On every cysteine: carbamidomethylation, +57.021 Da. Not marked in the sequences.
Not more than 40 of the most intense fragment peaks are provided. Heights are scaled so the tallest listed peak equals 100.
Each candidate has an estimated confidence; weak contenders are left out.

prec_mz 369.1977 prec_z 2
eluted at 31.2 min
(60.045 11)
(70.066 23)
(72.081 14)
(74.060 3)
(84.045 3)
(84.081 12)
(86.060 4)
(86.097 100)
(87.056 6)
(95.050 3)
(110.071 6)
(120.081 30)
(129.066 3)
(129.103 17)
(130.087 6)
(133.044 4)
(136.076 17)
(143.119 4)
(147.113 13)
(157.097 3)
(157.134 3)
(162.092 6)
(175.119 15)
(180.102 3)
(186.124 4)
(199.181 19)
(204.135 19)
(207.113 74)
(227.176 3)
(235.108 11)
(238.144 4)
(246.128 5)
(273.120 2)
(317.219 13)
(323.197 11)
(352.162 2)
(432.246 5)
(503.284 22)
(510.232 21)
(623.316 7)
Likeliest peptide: SFADIGK
Conf.: 0.98
Mods: none
Molecular formula: C33H52N8O11
Calculated monoisotopic mass: 736.3756 Da
Precursor error: +7.2 ppm
Intensity explained: 64%
Backbone bonds with an ion: 5 of 6
Precursor neutral mass: 736.381 Da
Order taken from the database: S1-F2
Peak annotations: 86.097 immonium L/I; 207.113 a2; 120.081 immonium F; 503.284 y5; 204.135 y2; 129.103 y1-H2O; 317.219 y3; 147.113 y1; 84.081 immonium K-NH3; 235.108 b2; 60.045 a1; 130.087 y1-NH3; 432.246 y4; 186.124 y2-H2O

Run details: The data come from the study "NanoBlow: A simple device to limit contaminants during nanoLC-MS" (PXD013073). Sample origin: Mus musculus. Proteins were digested with trypsin. Acquired on Q Exactive with HCD.